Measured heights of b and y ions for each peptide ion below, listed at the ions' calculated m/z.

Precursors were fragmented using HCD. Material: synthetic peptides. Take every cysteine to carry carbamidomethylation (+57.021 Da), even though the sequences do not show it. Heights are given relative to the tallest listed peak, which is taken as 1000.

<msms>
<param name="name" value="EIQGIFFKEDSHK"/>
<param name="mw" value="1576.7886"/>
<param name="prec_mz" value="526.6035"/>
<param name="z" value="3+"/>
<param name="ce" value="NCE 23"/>
<x>147.113 243.134 371.204 372.188 445.722 519.256 575.798 604.303 615.273 668.338 724.880 743.368</x>
<int>20 50 30 30 50 630 50 1000 20 510 20 10</int>
<label>"y1" "b2" "y3" "y6(2+)" "y7(2+)" "y8(2+)" "y9(2+)" "b10(2+)" "y5" "y11(2+)" "y12(2+)" "y6"</label>
</msms>

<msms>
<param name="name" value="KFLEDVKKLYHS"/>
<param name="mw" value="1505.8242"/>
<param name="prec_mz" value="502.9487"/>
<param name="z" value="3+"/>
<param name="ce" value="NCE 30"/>
<x>106.050 243.109 276.171 324.179 388.227 389.255 406.172 437.761 494.795 495.274 518.297 519.256 559.796 616.338 632.869 633.324 647.351 689.872 701.398 732.393 775.446 860.488 874.515 989.541</x>
<int>293 240 67 93 173 27 120 1000 27 80 40 160 107 613 27 467 440 854 53 80 120 27 40 53</int>
<label>"y1" "y2" "b2" "y5(2+)" "y6(2+)" "b3" "y3" "y7(2+)" "b8(2+)" "y8(2+)" "b4" "y4" "y9(2+)" "y10(2+)" "b10(2+)" "b5" "y5" "y11(2+)" "b11(2+)" "b6" "y6" "b7" "y7" "y8"</label>
</msms>

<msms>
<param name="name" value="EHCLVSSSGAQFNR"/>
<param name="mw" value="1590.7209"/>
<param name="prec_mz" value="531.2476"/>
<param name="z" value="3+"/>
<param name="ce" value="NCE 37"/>
<x>175.119 267.109 282.648 289.162 363.666 427.139 436.230 540.224 564.289 635.326 639.292 692.347 726.324 779.379 813.356 866.411 953.444 957.409</x>
<int>300 490 40 230 30 800 1000 640 880 480 380 890 100 520 30 260 240 40</int>
<label>"y1" "b2" "y4(2+)" "y2" "b6(2+)" "b3" "y3" "b4" "y4" "y5" "b5" "y6" "b6" "y7" "b7" "y8" "y9" "b9"</label>
</msms>

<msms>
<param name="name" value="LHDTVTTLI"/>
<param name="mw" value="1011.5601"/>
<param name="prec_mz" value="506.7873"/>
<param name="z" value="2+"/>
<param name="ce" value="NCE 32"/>
<x>132.102 245.186 251.150 334.174 366.177 384.698 467.225 566.293 667.341 762.424 768.389 881.473</x>
<int>1000 511 380 22 239 22 402 761 239 33 620 130</int>
<label>"y1" "y2" "b2" "b6(2+)" "b3" "b7(2+)" "b4" "b5" "b6" "y7" "b7" "b8"</label>
</msms>

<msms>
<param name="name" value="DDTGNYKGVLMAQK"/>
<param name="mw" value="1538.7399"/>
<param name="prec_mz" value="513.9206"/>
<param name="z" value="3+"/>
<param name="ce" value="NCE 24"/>
<x>147.113 231.061 275.171 295.670 332.109 346.208 477.249 519.294 576.316 590.333 604.826 655.350 712.864 746.423 851.353 950.421</x>
<int>40 250 20 40 40 70 160 40 80 190 490 1000 100 110 30 50</int>
<label>"y1" "b2" "y2" "y5(2+)" "b3" "y3" "y4" "y9(2+)" "y10(2+)" "y5" "y11(2+)" "y12(2+)" "y13(2+)" "y7" "b8" "b9"</label>
</msms>

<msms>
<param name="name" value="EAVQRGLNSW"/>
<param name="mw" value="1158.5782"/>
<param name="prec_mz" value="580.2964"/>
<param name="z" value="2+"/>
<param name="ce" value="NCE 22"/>
<x>201.087 205.097 292.129 300.155 406.172 428.214 430.722 478.251 480.257 576.278 584.315 732.379 754.421 860.437 868.464 959.506</x>
<int>130 1000 340 50 70 20 20 130 80 50 40 80 150 180 210 130</int>
<label>"b2" "y1" "y2" "b3" "y3" "b4" "y7(2+)" "b9(2+)" "y8(2+)" "y5" "b5" "y6" "b7" "y7" "b8" "y8"</label>
</msms>

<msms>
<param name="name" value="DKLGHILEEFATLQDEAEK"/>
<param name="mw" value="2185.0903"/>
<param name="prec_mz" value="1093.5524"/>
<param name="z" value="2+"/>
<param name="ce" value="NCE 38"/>
<x>147.113 244.129 276.155 347.193 357.213 414.235 476.235 518.277 551.294 591.262 627.330 664.378 677.854 719.321 777.462 832.405 855.938 906.504 915.449 933.452 1004.490 1035.547 1151.558 1182.615 1253.652 1280.600 1354.700 1409.643 1467.784 1522.727</x>
<int>640 180 390 610 120 120 550 110 1000 660 100 890 110 420 310 350 40 350 40 480 290 230 230 180 170 140 130 130 50 160</int>
<label>"y1" "b2" "y2" "y3" "b3" "b4" "y4" "b9(2+)" "b5" "y5" "b11(2+)" "b6" "b12(2+)" "y6" "b7" "y7" "b15(2+)" "b8" "y16(2+)" "y8" "y9" "b9" "y10" "b10" "b11" "y11" "b12" "y12" "b13" "y13"</label>
</msms>

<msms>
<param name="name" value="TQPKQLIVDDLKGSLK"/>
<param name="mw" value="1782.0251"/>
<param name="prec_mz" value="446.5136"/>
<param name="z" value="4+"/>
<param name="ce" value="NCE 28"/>
<x>147.113 230.114 260.197 266.676 323.218 347.229 348.706 363.217 380.732 404.250 405.248 438.245 455.261 486.296 487.779 518.647 532.345 544.322 583.320 600.864 645.429 664.893 696.404 728.940 760.456 875.483 974.552 1087.636</x>
<int>130 350 20 20 290 20 10 10 90 150 30 120 40 80 340 1000 110 150 50 80 40 100 70 70 60 130 80 30</int>
<label>"y1" "b2" "y2" "y5(2+)" "y6(2+)" "y3" "b6(2+)" "y10(3+)" "y7(2+)" "y4" "b7(2+)" "y8(2+)" "b4" "y13(3+)" "y9(2+)" "y14(3+)" "y5" "y10(2+)" "b5" "y11(2+)" "y6" "y12(2+)" "b6" "y13(2+)" "y7" "y8" "y9" "y10"</label>
</msms>

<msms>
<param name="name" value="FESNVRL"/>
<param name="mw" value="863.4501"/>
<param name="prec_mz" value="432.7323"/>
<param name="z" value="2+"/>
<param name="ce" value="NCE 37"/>
<x>132.102 277.118 288.203 387.271 501.314 588.346 717.389</x>
<int>90 100 90 80 110 1000 440</int>
<label>"y1" "b2" "y2" "y3" "y4" "y5" "y6"</label>
</msms>

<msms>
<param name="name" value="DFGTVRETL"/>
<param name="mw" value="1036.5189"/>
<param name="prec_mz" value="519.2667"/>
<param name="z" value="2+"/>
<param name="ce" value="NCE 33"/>
<x>132.102 233.150 263.103 320.124 421.172 518.293 617.362 676.341 718.409 775.431 805.384 906.432</x>
<int>130 40 220 70 20 110 200 10 140 1000 30 30</int>
<label>"y1" "y2" "b2" "b3" "b4" "y4" "y5" "b6" "y6" "y7" "b7" "b8"</label>
</msms>

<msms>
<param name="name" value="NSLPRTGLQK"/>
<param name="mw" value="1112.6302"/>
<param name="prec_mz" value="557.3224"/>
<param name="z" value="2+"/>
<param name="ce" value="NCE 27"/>
<x>147.113 202.082 275.171 315.166 388.255 400.243 420.240 445.277 456.785 484.270 500.301 546.325 568.320 669.368 702.426 726.389 799.478 839.473 912.562 967.532 999.595</x>
<int>250 360 90 320 10 180 10 20 230 40 210 30 30 20 20 30 1000 260 140 340 40</int>
<label>"y1" "b2" "y2" "b3" "y3" "y7(2+)" "b8(2+)" "y4" "y8(2+)" "b9(2+)" "y9(2+)" "y5" "b5" "b6" "y6" "b7" "y7" "b8" "y8" "b9" "y9"</label>
</msms>

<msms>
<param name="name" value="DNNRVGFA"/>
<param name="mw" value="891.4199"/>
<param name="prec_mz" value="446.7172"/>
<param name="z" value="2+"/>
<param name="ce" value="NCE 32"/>
<x>230.077 237.123 328.659 500.221 549.314 599.290 656.311 663.357 803.379</x>
<int>190 320 80 620 130 70 1000 580 210</int>
<label>"b2" "y2" "b6(2+)" "b4" "y5" "b5" "b6" "y6" "b7"</label>
</msms>